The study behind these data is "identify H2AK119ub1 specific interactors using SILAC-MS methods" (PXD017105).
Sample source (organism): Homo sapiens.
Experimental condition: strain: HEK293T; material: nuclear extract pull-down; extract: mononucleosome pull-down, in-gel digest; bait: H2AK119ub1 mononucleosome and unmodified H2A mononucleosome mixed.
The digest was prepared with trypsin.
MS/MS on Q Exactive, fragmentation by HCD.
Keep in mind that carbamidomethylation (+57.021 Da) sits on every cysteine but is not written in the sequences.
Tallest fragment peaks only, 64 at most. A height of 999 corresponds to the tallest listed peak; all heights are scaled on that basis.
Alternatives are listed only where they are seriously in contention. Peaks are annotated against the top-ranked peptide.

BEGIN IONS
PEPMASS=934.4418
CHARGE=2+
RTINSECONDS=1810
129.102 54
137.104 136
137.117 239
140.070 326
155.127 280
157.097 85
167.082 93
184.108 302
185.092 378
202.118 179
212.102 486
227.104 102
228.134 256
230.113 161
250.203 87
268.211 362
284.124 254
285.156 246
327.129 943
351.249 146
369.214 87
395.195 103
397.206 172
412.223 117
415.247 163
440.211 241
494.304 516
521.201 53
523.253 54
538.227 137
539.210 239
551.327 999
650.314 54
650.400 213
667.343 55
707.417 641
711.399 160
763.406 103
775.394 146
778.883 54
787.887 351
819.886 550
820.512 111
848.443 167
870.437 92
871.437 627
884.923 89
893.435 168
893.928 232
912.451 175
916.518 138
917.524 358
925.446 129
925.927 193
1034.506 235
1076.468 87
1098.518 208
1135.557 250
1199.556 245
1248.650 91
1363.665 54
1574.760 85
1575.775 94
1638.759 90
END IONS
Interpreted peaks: {"155.127": "y1 +K[Label:13C(6)15N(2)]", "268.211": "y2 +L", "415.247": "y3 +M[Oxidation]", "775.394": "y6 +SCI", "912.451": "y7 +H", "1098.518": "y9 +GE", "1199.556": "y10 +T", "1638.759": "y14", "819.886": "y14++", "230.113": "b2 +QT", "137.117": "y1-H2O", "250.203": "y2-H2O", "351.249": "y3-CH4SO", "711.399": "y6-CH4SO", "1135.557": "y10-CH4SO", "1248.650": "y11-CH4SO", "1574.760": "y14-CH4SO", "787.887": "y14-CH4SO++", "212.102": "b2-H2O", "538.227": "b5-H2O", "539.210": "b5-NH3", "1076.468": "b10-NH3", "202.118": "a2", "925.446": "precursor-H2O++", "925.927": "precursor-NH3++", "327.129": "int(PND)", "440.211": "int(PNDL)", "1575.775": "y14-CH4SO isotope"}
Best match: QTPNDLTGEHSCIM[Oxidation]LK[Label:13C(6)15N(2)]
Confidence: 99%
Other candidates: none
Calculated monoisotopic mass: 1866.8695 Da
Precursor error: -0.3 ppm
Species: Homo sapiens